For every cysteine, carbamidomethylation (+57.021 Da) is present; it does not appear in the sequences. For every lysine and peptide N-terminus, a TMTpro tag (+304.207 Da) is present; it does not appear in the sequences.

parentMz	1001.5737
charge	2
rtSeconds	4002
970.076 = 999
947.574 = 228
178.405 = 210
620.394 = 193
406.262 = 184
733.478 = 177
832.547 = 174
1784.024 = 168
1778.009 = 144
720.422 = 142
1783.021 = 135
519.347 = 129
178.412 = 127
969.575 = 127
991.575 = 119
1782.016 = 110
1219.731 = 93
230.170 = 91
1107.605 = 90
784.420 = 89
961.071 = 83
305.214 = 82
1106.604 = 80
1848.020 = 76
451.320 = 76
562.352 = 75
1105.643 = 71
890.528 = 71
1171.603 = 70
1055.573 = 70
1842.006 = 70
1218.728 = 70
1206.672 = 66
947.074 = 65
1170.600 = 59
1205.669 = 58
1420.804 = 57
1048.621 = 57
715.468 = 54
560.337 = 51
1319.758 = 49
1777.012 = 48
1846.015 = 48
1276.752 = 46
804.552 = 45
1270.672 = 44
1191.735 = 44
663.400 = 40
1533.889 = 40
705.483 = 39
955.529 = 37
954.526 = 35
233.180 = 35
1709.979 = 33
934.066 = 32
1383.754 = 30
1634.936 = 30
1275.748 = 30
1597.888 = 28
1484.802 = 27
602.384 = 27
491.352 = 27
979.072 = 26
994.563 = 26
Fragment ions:
ion	m/z
intact tag	305.21
b1	406.26
y1	451.32
a2	491.35
b2	519.35
y2-H2O	562.35
b3-H2O	602.38
b3	620.39
y3-CH4SO	663.40
a4	705.48
b4-H2O	715.47
y4-CH4SO	720.42
b4	733.48
y4	784.42
a5	804.55
b5	832.55
y6-CH4SO	890.53
b6	947.57
y6	954.53
y6 iso1	955.53
p-CH4SO 2+	969.58
y7-CH4SO	991.58
b7	1048.62
y7	1055.57
b8	1105.64
y8-CH4SO	1106.60
y8-CH4SO iso1	1107.61
y8	1170.60
y8 iso1	1171.60
y9-CH4SO	1205.67
y9-CH4SO iso1	1206.67
b9	1218.73
b9 iso1	1219.73
b10	1275.75
b10 iso1	1276.75
Proposed sequence: TLTIVDTGIGM(ox)T(fo)K (prob. 45%); alternatively TLTLVDTGIGM(ox)T(fo)K (prob. 45%)
Precursor neutral mass: 2001.133 Da

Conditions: The sample analysed here came from Homo sapiens. Recorded for this sample: strain: HCT116; material: cell lysate; extract: soluble fraction after 48-58 °C heat gradient; multiplexed treatments: water control, O-acetyl-ADP-ribose, ADP-ribose, nicotinamide, NAD, AMP (1 mM each). Proteins were subjected to digestion with trypsin. For these measurements the instrument was Orbitrap Fusion Lumos and fragmentation was done by HCD.